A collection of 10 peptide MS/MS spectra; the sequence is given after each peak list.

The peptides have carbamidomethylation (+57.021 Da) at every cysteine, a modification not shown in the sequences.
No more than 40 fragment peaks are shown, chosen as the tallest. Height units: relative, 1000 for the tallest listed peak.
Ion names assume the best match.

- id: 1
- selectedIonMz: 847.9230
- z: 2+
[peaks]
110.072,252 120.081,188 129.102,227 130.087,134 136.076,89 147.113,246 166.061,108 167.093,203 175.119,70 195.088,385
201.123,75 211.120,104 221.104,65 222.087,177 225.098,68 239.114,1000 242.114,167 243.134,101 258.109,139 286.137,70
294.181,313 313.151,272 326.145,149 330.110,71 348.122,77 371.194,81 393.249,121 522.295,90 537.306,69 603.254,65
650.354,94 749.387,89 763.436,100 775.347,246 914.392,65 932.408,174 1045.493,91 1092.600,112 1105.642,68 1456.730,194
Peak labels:
  147.113 y1 +K
  294.181 y2 +F
  393.249 y3 +V
  522.295 y4 +E
  650.354 y5 +Q
  763.436 y6 +I
  1092.600 y9 +SLE
  1456.730 y12 +SNY
  239.114 b2 +TH
  326.145 b3 +S
  603.254 b5 +NY
  932.408 b8 +SLE
  1045.493 b9 +I
  129.102 y1-H2O
  130.087 y1-NH3
  221.104 b2-H2O
  914.392 b8-H2O
  211.120 a2
  201.123 internal-SL
  225.098 internal-HS
  243.134 internal-LE
  258.109 internal-QE
  371.194 internal-EIQ
  110.072 imm. H
  120.081 imm. F
  136.076 imm. Y
Best hit: THSNYSLEIQEVFK
Estimated probability: 99%
Cleavages seen: 9 of 13

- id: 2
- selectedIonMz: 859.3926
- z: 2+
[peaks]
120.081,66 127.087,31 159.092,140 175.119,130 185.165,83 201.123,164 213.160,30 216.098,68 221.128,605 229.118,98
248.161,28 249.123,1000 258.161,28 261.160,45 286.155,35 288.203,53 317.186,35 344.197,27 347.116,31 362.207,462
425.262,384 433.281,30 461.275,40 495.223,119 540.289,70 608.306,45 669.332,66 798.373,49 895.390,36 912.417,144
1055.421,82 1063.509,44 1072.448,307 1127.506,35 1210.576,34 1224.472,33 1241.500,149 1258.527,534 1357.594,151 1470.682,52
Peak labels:
  248.161 y2 +TK
  495.223 y4 +SC
  608.306 y5 +I
  1127.506 y10
  229.118 b2 +DL
  1063.509 y10-CH4SO
  1210.576 y11-CH4SO
  201.123 a2
  120.081 imm. F
Best hit: DLSQFGESM(+15.99)VISCTK
Estimated probability: 90%
Cleavages seen: 5 of 14

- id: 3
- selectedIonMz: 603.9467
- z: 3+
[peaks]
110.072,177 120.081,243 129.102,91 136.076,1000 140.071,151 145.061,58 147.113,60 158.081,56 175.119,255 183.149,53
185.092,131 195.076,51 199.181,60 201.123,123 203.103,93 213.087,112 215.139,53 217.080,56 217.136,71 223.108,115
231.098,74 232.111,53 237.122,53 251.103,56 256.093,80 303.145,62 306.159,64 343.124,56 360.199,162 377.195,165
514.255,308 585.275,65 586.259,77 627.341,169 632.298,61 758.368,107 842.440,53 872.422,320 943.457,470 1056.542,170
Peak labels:
  175.119 y1 +R
  306.159 y2 +M
  377.195 y3 +A
  514.255 y4 +H
  627.341 y5 +L
  872.422 y7 +NM
  943.457 y8 +A
  1056.542 y9 +L
  231.098 b2 +ET
  213.087 b2-H2O
  203.103 a2
  145.061 internal-SG
  217.080 internal-SE
  223.108 internal-YS-CO
  251.103 internal-YS
  110.072 imm. H
  136.076 imm. Y
Best hit: ETYSGSELANMLHAMR
Estimated probability: 99%
Cleavages seen: 9 of 15

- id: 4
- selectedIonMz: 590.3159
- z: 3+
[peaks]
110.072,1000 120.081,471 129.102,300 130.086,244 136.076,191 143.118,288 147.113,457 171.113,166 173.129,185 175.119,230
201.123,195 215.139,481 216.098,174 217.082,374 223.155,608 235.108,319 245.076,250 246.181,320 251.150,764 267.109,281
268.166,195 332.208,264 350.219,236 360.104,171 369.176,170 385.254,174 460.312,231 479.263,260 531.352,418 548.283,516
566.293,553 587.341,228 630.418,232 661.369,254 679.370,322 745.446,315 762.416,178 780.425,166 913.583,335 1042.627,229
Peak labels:
  147.113 y1 +K
  246.181 y2 +V
  460.312 y4 +TI
  531.352 y5 +A
  630.418 y6 +V
  745.446 y7 +D
  251.150 b2 +HI
  350.219 b3 +V
  479.263 b4 +E
  566.293 b5 +S
  780.425 b7 +LT
  129.102 y1-H2O
  130.086 y1-NH3
  332.208 b3-H2O
  548.283 b5-H2O
  661.369 b6-H2O
  762.416 b7-H2O
  223.155 a2
  143.118 internal-VA-CO
  171.113 internal-VA
  173.129 internal-SL-CO
  201.123 internal-SL
  215.139 internal-LT
  217.082 internal-ES
  245.076 internal-DE
  360.104 internal-DED
  110.072 imm. H
Best hit: HIVESLTDEDVATIVK
Estimated probability: 99%
Cleavages seen: 11 of 15

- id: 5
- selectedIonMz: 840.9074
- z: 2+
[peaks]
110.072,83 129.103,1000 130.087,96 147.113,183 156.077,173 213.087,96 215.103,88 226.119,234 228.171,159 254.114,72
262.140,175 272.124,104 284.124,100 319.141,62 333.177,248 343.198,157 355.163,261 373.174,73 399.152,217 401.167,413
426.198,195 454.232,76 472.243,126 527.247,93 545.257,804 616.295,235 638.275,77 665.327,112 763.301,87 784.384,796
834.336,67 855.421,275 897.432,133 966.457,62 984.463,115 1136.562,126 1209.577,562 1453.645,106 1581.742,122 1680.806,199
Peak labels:
  147.113 y1 +K
  262.140 y2 +D
  333.177 y3 +A
  545.257 y5 +PD
  616.295 y6 +A
  784.384 y8 +PA
  855.421 y9 +A
  984.463 y10 +E
  1209.577 y12 +PQ
  1453.645 y14 +DE
  1581.742 y15 +K
  228.171 b2 +VK
  343.198 b3 +D
  472.243 b4 +E
  897.432 b8
  1136.562 b11 +PAA
  129.103 y1-H2O
  130.087 y1-NH3
  527.247 y5-H2O
  966.457 y10-H2O
  454.232 b4-H2O
  1680.806 precursor
  213.087 internal-PD
  226.119 internal-PQ
  284.124 internal-APD
  355.163 internal-EPQ
  373.174 internal-KDE
  399.152 internal-PDAD
  426.198 internal-PQEA
Best hit: VKDEPQEAPAAPDADK
Estimated probability: 99%
Cleavages seen: 12 of 15

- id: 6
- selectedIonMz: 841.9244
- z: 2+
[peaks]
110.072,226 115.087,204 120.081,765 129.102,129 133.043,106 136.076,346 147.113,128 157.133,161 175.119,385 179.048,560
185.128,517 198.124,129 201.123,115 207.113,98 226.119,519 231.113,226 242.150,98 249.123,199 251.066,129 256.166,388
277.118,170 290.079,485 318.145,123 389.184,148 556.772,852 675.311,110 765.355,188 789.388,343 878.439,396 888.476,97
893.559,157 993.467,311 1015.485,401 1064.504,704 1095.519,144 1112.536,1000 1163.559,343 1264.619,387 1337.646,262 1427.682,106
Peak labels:
  175.119 y1 +R
  765.355 y6
  878.439 y7 +L
  993.467 y8 +D
  1064.504 y9 +A
  1264.619 y11 +TV
  1427.682 y12 +Y
  185.128 b2 +IA
  256.166 b3 +A
  157.133 a2
  133.043 imm. C(cam)
  136.076 imm. Y
Best hit: IAAYTVADLCTSLER
Estimated probability: 85%
Runners-up: IAAYTVADICTSLER - 15%
These differ only by I and L, which have the same mass.
Cleavages seen: 8 of 14

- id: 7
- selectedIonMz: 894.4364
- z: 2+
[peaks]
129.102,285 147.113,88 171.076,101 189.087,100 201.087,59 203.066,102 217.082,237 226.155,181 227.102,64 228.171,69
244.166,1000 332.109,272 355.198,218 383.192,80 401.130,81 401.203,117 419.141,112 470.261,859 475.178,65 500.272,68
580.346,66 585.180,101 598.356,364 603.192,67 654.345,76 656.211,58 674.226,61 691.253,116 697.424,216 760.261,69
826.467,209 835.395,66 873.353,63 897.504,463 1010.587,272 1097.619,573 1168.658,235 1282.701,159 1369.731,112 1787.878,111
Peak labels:
  147.113 y1 +K
  244.166 y2 +P
  470.261 y4 +PE
  598.356 y5 +K
  697.424 y6 +V
  826.467 y7 +E
  897.504 y8 +A
  1010.587 y9 +L
  1097.619 y10 +S
  1168.658 y11 +A
  1282.701 y12 +N
  1369.731 y13 +S
  217.082 b2 +TD
  332.109 b3 +D
  419.141 b4 +S
  691.253 b7 +SNA
  129.102 y1-H2O
  226.155 y2-H2O
  355.198 y3-H2O
  580.346 y5-H2O
  835.395 y16-NH3++
  401.130 b4-H2O
  603.192 b6-NH3
  674.226 b7-NH3
  873.353 b9-H2O
  189.087 a2
  201.087 internal-AE
  203.066 internal-DS
  227.102 internal-PE
  228.171 internal-VK
  401.203 internal-SLAE
Best hit: TDDSSNASLAEVKPEPK
Estimated probability: 99%
Cleavages seen: 14 of 16

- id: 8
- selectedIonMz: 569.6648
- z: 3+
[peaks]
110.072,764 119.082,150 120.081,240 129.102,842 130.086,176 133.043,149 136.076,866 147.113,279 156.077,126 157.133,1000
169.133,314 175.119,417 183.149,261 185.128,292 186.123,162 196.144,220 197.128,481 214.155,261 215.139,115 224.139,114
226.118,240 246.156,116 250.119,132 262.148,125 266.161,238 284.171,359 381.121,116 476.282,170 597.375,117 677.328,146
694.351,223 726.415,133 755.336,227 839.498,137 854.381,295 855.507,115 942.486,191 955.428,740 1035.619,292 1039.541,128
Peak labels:
  147.113 y1 +K
  284.171 y2 +H
  597.375 y5 +SLL
  726.415 y6 +E
  839.498 y7 +L
  1035.619 y9 +PV
  129.102 y1-H2O
  130.086 y1-NH3
  266.161 y2-H2O
  224.139 b2-H2O
  214.155 a2
  110.072 imm. H
Best hit: QLTSNKPVLESLLHK
Estimated probability: 90%
Cleavages seen: 6 of 14

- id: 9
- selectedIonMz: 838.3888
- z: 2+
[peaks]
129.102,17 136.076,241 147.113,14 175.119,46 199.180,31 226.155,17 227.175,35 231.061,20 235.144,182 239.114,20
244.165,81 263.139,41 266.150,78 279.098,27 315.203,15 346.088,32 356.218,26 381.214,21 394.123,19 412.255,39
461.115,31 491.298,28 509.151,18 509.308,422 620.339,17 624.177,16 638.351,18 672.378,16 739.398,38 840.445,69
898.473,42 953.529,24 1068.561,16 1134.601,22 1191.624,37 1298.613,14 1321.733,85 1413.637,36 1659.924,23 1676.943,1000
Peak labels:
  147.113 y1 +K
  244.165 y2 +P
  315.203 y3 +A
  412.255 y4 +P
  509.308 y5 +P
  638.351 y6 +E
  739.398 y7 +T
  840.445 y8 +T
  953.529 y9 +L
  1068.561 y10 +D
  1298.613 y12 +DD
  1413.637 y13 +D
  263.139 b2 +VY
  129.102 y1-H2O
  226.155 y2-H2O
  620.339 y6-H2O
  235.144 a2
  231.061 internal-DD
  266.150 internal-PPA
  279.098 internal-YD
  346.088 internal-DDD
  394.123 internal-YDD
  461.115 internal-DDDD
  509.151 internal-YDDD
  136.076 imm. Y
Best hit: VYDDDDLTTEPPAPK
Estimated probability: 99%
Cleavages seen: 12 of 14

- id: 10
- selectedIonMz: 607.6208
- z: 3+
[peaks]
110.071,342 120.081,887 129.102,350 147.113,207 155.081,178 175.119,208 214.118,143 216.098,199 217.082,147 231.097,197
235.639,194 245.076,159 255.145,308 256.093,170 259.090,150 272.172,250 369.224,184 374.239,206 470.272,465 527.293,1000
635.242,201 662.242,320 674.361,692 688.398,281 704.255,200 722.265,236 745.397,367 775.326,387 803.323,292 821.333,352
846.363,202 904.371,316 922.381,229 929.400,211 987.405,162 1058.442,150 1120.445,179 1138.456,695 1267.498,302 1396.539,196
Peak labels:
  175.119 y1 +R
  272.172 y2 +P
  470.272 y4 +PT
  235.639 y4++
  527.293 y5 +G
  674.361 y6 +F
  745.397 y7 +A
  662.242 b5
  775.326 b6 +L
  846.363 b7 +A
  255.145 y2-NH3
  929.400 b8-H2O
  1058.442 b9-H2O
  155.081 internal-GP
  217.082 internal-DE-CO
  231.097 internal-TE
  245.076 internal-DE
  259.090 internal-EE
  120.081 imm. F
Best hit: KCDEELATEAFGPTPR
Estimated probability: 99%
Cleavages seen: 9 of 15

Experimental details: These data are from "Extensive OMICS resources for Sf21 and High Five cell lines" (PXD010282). Species listed for the study: Spodoptera frugiperda and Trichoplusia ni. Cleaved with trypsin. Fragment m/z values are singly charged equivalents where a charge could be assigned, and as recorded otherwise.